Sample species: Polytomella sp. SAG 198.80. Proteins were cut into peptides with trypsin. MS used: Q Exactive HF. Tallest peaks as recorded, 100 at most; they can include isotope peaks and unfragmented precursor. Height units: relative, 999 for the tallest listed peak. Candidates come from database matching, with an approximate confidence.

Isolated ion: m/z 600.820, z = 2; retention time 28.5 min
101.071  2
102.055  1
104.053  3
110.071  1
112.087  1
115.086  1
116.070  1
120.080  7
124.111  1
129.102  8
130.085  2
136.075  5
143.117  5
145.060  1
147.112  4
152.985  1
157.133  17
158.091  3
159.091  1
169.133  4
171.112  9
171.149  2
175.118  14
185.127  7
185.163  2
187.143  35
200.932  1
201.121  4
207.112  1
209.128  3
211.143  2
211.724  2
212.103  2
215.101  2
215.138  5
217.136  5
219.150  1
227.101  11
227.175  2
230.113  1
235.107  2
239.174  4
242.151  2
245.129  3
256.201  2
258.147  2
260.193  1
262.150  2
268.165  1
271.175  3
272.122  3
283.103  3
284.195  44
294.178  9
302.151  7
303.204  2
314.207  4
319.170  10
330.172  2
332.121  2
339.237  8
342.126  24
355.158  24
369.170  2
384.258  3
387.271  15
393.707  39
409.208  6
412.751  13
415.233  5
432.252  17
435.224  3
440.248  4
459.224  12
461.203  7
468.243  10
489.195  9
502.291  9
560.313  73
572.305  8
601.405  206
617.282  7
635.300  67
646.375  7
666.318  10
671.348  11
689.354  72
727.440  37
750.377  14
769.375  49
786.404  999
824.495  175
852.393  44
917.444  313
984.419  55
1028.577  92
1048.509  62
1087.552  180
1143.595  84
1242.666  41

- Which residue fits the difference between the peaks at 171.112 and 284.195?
  Between the peaks lies a gap of 113.083, matching leucine or isoleucine (L/I), for which the residue mass is 113.084.

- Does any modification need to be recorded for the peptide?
  No reportable modification.

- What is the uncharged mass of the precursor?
  1199.625 Da; that is (m/z − 1.00728) times 2.

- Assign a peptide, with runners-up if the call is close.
  LGIMPEQLGSR
ID confidence: confident, 99%

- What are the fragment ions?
  y1 175.118; y2 262.150; y3 319.170; y4 432.252; y5 560.313; y6 689.354; y7 786.404; y7^2 393.707; y8 917.444; y8^2 459.224; y10 1087.552; b2 171.112; b3 284.195; b4 415.233; y1-NH3 158.091; y6-H2O 671.348; y7-NH3 769.375; a2 143.117; a3 256.201; int. GS 145.060; int. IM-CO 217.136; int. PE 227.101; int. IM 245.129; int. GIM 302.151; int. PEQ 355.158; int. PEQL 468.243; imm. Q 101.071; imm. E 102.055; imm. M 104.053; imm. R-NH3 112.087

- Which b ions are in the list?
  b2, b3 and b4.

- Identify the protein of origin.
  MTHFR SAM-binding regulatory domain-containing protein (PPAR00522_LOCUS14581, A0A7S0YJX9, Polytomella parva), residues 300 to 310.

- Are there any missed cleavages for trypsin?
  No missed sites.